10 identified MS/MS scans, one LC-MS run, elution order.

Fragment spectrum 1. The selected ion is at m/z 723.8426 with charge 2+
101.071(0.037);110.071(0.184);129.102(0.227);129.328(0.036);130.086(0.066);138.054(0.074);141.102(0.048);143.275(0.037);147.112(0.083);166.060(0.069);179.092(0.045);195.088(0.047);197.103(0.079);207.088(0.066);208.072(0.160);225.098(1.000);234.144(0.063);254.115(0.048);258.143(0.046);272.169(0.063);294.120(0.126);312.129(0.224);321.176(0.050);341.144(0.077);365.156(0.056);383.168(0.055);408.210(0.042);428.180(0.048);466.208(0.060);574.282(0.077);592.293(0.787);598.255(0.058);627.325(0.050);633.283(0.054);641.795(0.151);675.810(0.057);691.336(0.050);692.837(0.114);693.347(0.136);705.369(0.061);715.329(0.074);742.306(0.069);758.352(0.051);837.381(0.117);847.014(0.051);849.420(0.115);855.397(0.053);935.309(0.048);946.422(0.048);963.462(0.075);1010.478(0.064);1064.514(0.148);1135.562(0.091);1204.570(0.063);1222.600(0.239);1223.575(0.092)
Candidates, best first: {"SHSATNGSIPSSSSK": "near certain"}
Modified residues: none
Calculated monoisotopic mass: 1445.6746 Da
Intensity explained: 74%
Bond coverage: 11 of 14
Measured neutral mass: 1445.671 Da
Order taken from the database: S1-H2, G7-S8, P10-S11
Fragment assignments: [(147.112, "y1"), (234.144, "y2"), (321.176, "y3"), (408.210, "y4"), (592.293, "y6"), (705.369, "y7"), (849.420, "y9"), (963.462, "y10"), (1064.514, "y11"), (1135.562, "y12"), (1222.600, "y13"), (225.098, "b2"), (312.129, "b3"), (383.168, "b4"), (598.255, "b6"), (742.306, "b8"), (855.397, "b9"), (129.102, "y1-H2O"), (130.086, "y1-NH3"), (574.282, "y6-H2O"), (1204.570, "y13-H2O"), (207.088, "b2-H2O"), (294.120, "b3-H2O"), (365.156, "b4-H2O"), (466.208, "b5-H2O"), (837.381, "b9-H2O"), (641.795, "b14-H2O++"), (197.103, "a2"), (715.329, "p-NH3++"), (258.143, "internal GSI"), (110.071, "imm H")]

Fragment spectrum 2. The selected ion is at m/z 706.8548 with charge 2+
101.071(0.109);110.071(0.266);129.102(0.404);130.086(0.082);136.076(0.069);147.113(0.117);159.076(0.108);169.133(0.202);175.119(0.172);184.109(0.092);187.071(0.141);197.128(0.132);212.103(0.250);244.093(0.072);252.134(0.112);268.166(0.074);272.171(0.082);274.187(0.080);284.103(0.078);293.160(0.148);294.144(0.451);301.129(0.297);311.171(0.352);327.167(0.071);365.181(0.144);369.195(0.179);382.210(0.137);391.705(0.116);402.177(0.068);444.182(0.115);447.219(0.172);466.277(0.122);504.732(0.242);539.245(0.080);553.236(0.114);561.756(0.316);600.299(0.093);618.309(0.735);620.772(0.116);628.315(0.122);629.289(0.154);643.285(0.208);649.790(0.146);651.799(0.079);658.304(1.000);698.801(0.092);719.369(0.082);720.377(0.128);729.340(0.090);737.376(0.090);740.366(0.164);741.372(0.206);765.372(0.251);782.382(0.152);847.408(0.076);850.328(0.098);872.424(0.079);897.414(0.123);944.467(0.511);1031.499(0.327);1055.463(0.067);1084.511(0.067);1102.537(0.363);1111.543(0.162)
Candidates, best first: {"NPVASPTQPSGTEK": "near certain"}
Modified residues: none
Calculated monoisotopic mass: 1411.6943 Da
Intensity explained: 40%
Bond coverage: 7 of 13
Measured neutral mass: 1411.695 Da
Order taken from the database: N1-P2, T7-Q8, P9-E13
Fragment assignments: [(147.113, "y1"), (618.309, "y6"), (847.408, "y8"), (944.467, "y9"), (1031.499, "y10"), (1102.537, "y11"), (212.103, "b2"), (311.171, "b3"), (382.210, "b4"), (129.102, "y1-H2O"), (130.086, "y1-NH3"), (600.299, "y6-H2O"), (729.340, "y7-NH3"), (293.160, "b3-H2O"), (294.144, "b3-NH3"), (365.181, "b4-NH3"), (184.109, "a2"), (268.166, "internal PVA"), (327.167, "internal PTQ"), (101.071, "imm Q")]

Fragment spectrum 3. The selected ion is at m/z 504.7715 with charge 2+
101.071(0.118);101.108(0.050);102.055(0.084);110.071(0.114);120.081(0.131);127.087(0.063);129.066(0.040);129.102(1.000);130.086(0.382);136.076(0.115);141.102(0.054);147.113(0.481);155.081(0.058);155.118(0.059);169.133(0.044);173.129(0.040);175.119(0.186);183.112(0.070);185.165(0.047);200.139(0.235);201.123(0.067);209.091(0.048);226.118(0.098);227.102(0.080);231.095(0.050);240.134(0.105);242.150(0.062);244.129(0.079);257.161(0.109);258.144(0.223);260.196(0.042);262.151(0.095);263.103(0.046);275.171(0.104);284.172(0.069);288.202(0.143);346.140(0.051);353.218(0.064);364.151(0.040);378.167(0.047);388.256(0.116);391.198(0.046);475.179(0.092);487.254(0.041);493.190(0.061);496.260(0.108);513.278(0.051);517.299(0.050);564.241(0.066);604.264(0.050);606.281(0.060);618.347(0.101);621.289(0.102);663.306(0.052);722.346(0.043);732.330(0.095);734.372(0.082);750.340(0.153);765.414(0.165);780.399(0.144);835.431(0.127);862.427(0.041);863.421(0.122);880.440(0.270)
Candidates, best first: {"KDFTELQK": "near certain"}
Modified residues: none
Calculated monoisotopic mass: 1007.5288 Da
Intensity explained: 61%
Bond coverage: 7 of 7
Measured neutral mass: 1007.528 Da
Order taken from the database: none
Fragment assignments: [(147.113, "y1"), (275.171, "y2"), (388.256, "y3"), (517.299, "y4"), (618.347, "y5"), (765.414, "y6"), (880.440, "y7"), (244.129, "b2"), (391.198, "b3"), (621.289, "b5"), (734.372, "b6"), (862.427, "b7"), (129.102, "y1-H2O"), (130.086, "y1-NH3"), (257.161, "y2-H2O"), (258.144, "y2-NH3"), (863.421, "y7-NH3"), (226.118, "b2-H2O"), (227.102, "b2-NH3"), (604.264, "b5-NH3"), (101.108, "a1"), (496.260, "p-NH3++"), (346.140, "internal DFT-H2O"), (364.151, "internal DFT"), (378.167, "internal FTE"), (493.190, "internal DFTE"), (101.071, "imm Q"), (102.055, "imm E"), (120.081, "imm F")]

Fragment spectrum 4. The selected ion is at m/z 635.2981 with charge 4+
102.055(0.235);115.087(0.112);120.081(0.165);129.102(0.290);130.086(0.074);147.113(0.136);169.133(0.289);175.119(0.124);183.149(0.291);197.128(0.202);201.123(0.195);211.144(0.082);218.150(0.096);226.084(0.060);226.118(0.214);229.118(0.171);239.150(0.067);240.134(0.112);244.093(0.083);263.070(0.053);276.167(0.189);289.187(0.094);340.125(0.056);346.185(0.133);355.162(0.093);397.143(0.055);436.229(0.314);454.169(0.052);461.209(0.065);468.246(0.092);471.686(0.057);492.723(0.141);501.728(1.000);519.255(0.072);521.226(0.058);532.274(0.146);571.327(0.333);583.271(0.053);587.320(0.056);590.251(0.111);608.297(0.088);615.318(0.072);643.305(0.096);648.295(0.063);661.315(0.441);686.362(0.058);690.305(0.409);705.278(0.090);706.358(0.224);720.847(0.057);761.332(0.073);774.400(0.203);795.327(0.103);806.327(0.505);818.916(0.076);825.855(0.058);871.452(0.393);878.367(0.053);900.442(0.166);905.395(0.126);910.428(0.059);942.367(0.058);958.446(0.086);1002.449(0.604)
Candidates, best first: {"QKDIFAM(ox)DDKSENEPIENEAAK": "very likely"}
Modified residues: oxidation on M7
Calculated monoisotopic mass: 2537.1592 Da
Intensity explained: 34%
Bond coverage: 8 of 21
Measured neutral mass: 2537.163 Da
Order taken from the database: Q1-S11, E12-E14, N18-E19
Fragment assignments: [(147.113, "y1"), (218.150, "y2"), (289.187, "y3"), (532.274, "y5"), (661.315, "y6"), (774.400, "y7"), (871.452, "y8"), (436.229, "y8++"), (648.295, "b11++"), (129.102, "y1-H2O"), (130.086, "y1-NH3"), (201.123, "y2-NH3"), (643.305, "y6-H2O"), (720.847, "y13-H2O++"), (239.150, "b2-H2O"), (240.134, "b2-NH3"), (120.081, "b2-H2O++"), (355.162, "b3-NH3"), (468.246, "b4-NH3"), (615.318, "b5-NH3"), (825.855, "b14-NH3++"), (583.271, "internal PIENE"), (102.055, "imm E")]

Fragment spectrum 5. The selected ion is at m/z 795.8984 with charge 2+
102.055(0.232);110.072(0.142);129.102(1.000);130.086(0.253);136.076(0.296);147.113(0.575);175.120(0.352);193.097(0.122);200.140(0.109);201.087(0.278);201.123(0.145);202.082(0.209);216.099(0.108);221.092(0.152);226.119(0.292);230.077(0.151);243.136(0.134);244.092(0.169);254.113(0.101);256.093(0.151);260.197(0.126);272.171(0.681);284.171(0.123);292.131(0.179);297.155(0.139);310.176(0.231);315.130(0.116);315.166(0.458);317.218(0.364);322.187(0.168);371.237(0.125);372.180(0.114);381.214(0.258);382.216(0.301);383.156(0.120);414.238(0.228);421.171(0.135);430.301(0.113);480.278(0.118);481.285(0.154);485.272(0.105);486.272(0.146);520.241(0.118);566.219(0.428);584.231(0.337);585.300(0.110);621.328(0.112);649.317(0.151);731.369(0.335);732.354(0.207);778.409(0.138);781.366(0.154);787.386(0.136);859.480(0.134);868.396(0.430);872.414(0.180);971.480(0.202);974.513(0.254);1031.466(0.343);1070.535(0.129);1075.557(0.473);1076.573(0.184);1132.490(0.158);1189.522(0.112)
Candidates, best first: {"GSENKTDLDNSIGIK": "very likely"}
Modified residues: none
Calculated monoisotopic mass: 1589.7897 Da
Intensity explained: 27%
Bond coverage: 7 of 14
Measured neutral mass: 1589.782 Da
Order taken from the database: G1-K5, L8-S11
Fragment assignments: [(147.113, "y1"), (260.197, "y2"), (317.218, "y3"), (430.301, "y4"), (859.480, "y8"), (974.513, "y9"), (1075.557, "y10"), (129.102, "y1-H2O"), (130.086, "y1-NH3"), (256.093, "b3-H2O"), (787.386, "p-NH3++"), (102.055, "imm E")]

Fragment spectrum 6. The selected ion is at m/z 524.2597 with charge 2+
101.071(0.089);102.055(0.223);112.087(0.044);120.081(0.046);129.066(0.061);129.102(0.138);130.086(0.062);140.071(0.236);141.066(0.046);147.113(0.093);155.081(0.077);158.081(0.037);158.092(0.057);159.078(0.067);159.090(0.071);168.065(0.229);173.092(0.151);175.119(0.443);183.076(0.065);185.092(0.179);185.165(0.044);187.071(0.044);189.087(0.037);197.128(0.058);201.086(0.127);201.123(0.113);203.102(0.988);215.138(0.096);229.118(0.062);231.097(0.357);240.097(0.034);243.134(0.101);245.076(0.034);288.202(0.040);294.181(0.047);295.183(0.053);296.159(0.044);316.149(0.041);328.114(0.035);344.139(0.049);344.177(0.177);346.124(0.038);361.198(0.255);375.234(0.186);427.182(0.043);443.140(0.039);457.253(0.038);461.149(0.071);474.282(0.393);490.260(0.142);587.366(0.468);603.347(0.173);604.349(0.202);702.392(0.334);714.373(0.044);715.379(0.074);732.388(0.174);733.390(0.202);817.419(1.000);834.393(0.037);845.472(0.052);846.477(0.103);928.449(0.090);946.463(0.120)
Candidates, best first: {"TEDDIIWR": "near certain"}
Modified residues: none
Calculated monoisotopic mass: 1046.5033 Da
Intensity explained: 57%
Bond coverage: 7 of 7
Measured neutral mass: 1046.505 Da
Order taken from the database: none
Fragment assignments: [(175.119, "y1"), (361.198, "y2"), (474.282, "y3"), (587.366, "y4"), (702.392, "y5"), (817.419, "y6"), (946.463, "y7"), (231.097, "b2"), (346.124, "b3"), (461.149, "b4"), (158.092, "y1-NH3"), (457.253, "y3-NH3"), (928.449, "y7-H2O"), (328.114, "b3-H2O"), (443.140, "b4-H2O"), (203.102, "a2"), (201.123, "internal DI-CO"), (229.118, "internal DI"), (245.076, "internal ED"), (102.055, "imm E"), (112.087, "imm R-NH3"), (159.090, "imm W")]

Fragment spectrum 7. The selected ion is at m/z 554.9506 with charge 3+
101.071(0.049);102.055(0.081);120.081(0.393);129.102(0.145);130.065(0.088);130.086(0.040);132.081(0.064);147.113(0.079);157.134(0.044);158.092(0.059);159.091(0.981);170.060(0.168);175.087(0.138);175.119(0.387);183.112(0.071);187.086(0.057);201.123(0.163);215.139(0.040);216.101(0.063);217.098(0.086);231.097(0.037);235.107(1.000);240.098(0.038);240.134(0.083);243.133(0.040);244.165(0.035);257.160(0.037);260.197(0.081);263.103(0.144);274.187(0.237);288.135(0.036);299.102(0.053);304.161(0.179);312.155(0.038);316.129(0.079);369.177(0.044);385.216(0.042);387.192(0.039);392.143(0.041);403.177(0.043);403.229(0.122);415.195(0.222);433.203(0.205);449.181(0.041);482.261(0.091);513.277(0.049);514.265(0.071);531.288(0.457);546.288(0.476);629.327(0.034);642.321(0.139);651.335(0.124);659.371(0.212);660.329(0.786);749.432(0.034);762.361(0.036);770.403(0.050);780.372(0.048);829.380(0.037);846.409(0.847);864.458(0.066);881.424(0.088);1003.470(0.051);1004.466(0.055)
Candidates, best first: {"EKEIFDNQLLEER": "near certain"}
Modified residues: none
Calculated monoisotopic mass: 1661.8261 Da
Intensity explained: 27%
Bond coverage: 6 of 12
Measured neutral mass: 1661.830 Da
Order taken from the database: E1-D6, N7-Q8
Fragment assignments: [(175.119, "y1"), (304.161, "y2"), (433.203, "y3"), (546.288, "y4"), (659.371, "y5"), (762.361, "b6"), (1004.466, "b8"), (158.092, "y1-NH3"), (415.195, "y3-H2O"), (770.403, "y6-NH3"), (385.216, "y6-H2O++"), (240.134, "b2-H2O"), (369.177, "b3-H2O"), (482.261, "b4-H2O"), (629.327, "b5-H2O"), (102.055, "a1"), (101.071, "imm Q"), (120.081, "imm F")]

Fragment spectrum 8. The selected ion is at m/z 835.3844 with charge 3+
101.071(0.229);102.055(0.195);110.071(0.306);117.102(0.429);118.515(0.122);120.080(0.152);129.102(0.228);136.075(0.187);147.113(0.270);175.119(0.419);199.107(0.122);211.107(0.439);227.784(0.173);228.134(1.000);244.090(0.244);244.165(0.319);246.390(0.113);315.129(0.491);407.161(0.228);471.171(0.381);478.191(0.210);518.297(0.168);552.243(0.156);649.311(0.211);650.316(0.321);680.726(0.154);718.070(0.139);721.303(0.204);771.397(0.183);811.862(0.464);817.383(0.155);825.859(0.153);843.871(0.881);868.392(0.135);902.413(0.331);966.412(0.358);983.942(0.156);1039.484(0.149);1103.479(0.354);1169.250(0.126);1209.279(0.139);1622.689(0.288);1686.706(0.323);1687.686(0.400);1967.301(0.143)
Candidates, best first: {"VQADQYIPEEDIHGEM(ox)DTIER": "very likely"}
Modified residues: oxidation on M16
Calculated monoisotopic mass: 2503.1173 Da
Intensity explained: 51%
Bond coverage: 6 of 20
Measured neutral mass: 2503.131 Da
Order taken from the database: V1-Q2, A3-I7, P8-I12, G14-D17, T18-E20
Fragment assignments: [(175.119, "y1"), (518.297, "y4"), (966.412, "y8"), (1103.479, "y9"), (552.243, "y9++"), (1686.706, "y14"), (843.871, "y14++"), (228.134, "b2"), (1039.484, "y9-CH4SO"), (211.107, "b2-NH3"), (315.129, "internal QAD"), (471.171, "internal PEED"), (478.191, "internal ADQY"), (101.071, "imm Q"), (102.055, "imm E"), (110.071, "imm H"), (136.075, "imm Y")]

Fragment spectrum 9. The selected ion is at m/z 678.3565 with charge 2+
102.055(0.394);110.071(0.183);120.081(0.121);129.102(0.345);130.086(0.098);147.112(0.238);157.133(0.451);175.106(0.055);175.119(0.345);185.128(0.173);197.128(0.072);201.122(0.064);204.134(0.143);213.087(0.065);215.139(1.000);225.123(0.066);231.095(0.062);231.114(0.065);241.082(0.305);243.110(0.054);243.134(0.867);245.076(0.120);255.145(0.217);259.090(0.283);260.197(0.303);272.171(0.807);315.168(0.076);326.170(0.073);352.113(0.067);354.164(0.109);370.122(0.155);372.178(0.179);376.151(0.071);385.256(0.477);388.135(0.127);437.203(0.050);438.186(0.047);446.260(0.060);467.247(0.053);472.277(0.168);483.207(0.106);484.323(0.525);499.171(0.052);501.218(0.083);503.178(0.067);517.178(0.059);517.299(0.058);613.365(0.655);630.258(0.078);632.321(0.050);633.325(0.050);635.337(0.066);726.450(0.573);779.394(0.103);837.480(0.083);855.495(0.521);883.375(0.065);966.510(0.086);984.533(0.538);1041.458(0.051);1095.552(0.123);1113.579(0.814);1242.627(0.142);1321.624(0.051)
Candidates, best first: {"LEEEELEVLPR": "near certain"}
Modified residues: none
Calculated monoisotopic mass: 1354.6980 Da
Intensity explained: 70%
Bond coverage: 10 of 10
Measured neutral mass: 1354.698 Da
Order taken from the database: none
Fragment assignments: [(175.119, "y1"), (272.171, "y2"), (385.256, "y3"), (484.323, "y4"), (613.365, "y5"), (726.450, "y6"), (855.495, "y7"), (984.533, "y8"), (1113.579, "y9"), (1242.627, "y10"), (243.134, "b2"), (372.178, "b3"), (501.218, "b4"), (630.258, "b5"), (255.145, "y2-NH3"), (837.480, "y7-H2O"), (225.123, "b2-H2O"), (354.164, "b3-H2O"), (483.207, "b4-H2O"), (215.139, "a2"), (231.095, "internal EE-CO"), (241.082, "internal EE-H2O"), (259.090, "internal EE"), (370.122, "internal EEE-H2O"), (388.135, "internal EEE"), (517.178, "internal EEEE"), (102.055, "imm E")]
Apparently also in the isolation window: ALEDM(ox)FDALEGK/2 at m/z 677.81, with y1 147.112, b2 185.128, y2 204.134, y4 446.260, y5 517.299, y6 632.321, y7 779.394, y9 1041.458

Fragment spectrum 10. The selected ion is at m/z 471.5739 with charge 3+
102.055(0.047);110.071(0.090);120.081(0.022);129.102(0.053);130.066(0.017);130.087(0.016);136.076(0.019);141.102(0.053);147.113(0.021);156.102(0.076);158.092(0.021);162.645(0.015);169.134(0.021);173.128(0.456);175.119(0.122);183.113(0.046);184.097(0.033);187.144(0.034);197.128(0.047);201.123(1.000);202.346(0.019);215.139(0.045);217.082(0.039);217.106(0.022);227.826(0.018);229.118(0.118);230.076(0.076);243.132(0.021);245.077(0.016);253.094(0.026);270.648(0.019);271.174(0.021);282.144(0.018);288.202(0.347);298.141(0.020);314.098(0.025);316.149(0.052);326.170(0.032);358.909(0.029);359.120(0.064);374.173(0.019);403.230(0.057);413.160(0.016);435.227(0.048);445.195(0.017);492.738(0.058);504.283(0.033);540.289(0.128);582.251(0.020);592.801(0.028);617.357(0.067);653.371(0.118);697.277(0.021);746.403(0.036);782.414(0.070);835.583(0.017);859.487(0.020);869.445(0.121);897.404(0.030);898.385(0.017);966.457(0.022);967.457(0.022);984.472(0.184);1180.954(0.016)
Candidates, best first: {"DISLDSELHDLR": "near certain"}
Modified residues: none
Calculated monoisotopic mass: 1411.6943 Da
Intensity explained: 65%
Bond coverage: 10 of 11
Measured neutral mass: 1411.700 Da
Order taken from the database: D1-I2
Fragment assignments: [(175.119, "y1"), (288.202, "y2"), (403.230, "y3"), (540.289, "y4"), (270.648, "y4++"), (653.371, "y5"), (782.414, "y6"), (869.445, "y7"), (435.227, "y7++"), (984.472, "y8"), (492.738, "y8++"), (592.801, "y10++"), (229.118, "b2"), (316.149, "b3"), (158.092, "y1-NH3"), (271.174, "y2-NH3"), (966.457, "y8-H2O"), (298.141, "b3-H2O"), (201.123, "a2"), (215.139, "internal EL-CO"), (217.082, "internal SE"), (243.132, "internal EL"), (253.094, "internal HD"), (445.195, "internal LDSE"), (102.055, "imm E"), (110.071, "imm H"), (967.457, "y8-H2O M+1")]

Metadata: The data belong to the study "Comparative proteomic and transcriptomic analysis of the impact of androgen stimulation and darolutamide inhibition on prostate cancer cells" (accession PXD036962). The analysed material came from Homo sapiens. The peptides result from digestion with trypsin. Precursors were fragmented using HCD; instrument: Q Exactive Plus.